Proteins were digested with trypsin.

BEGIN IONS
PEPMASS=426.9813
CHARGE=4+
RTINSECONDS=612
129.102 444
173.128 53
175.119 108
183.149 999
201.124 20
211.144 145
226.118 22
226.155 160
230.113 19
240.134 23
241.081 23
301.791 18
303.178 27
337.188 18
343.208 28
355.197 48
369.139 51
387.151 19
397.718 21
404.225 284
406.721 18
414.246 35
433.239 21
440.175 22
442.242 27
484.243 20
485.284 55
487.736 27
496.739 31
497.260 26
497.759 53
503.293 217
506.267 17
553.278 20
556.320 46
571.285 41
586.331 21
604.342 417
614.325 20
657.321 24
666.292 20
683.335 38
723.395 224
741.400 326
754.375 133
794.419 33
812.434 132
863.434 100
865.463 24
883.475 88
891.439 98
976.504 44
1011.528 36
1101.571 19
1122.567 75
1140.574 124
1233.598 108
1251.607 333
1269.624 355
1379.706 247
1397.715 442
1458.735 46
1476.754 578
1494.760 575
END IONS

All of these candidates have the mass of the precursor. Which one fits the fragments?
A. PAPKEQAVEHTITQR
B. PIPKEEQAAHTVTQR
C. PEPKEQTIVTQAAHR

Option B, PIPKEEQAAHTVTQR.

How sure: 0.99
Ion assignments:
internal TV-CO: 173.128
y1: 175.119
a2: 183.149
internal TV: 201.124
b2: 211.144
internal PK: 226.155
internal TQ: 230.113
y2: 303.178
internal PKE-H2O: 337.188
internal PKE: 355.197
internal EEQ-H2O: 369.139
internal EEQ: 387.151
y7-H2O 2+: 397.718
y3: 404.225
y7 2+: 406.721
y8-H2O 2+: 433.239
y8 2+: 442.242
internal PKEE: 484.243
y4-H2O: 485.284
y9-H2O 2+: 497.260
y9-NH3 2+: 497.759
y4: 503.293
y9 2+: 506.267
y5-H2O: 586.331
y5: 604.342
internal PKEEQA: 683.335
y6-H2O: 723.395
y6: 741.400
y7-H2O: 794.419
y7: 812.434
y8-H2O: 865.463
y8: 883.475
y9: 1011.528
b10: 1101.571
y10-H2O: 1122.567
y10: 1140.574
y11-H2O: 1251.607
y11: 1269.624
y12-H2O: 1379.706
y12: 1397.715
y13-H2O: 1476.754
y13: 1494.760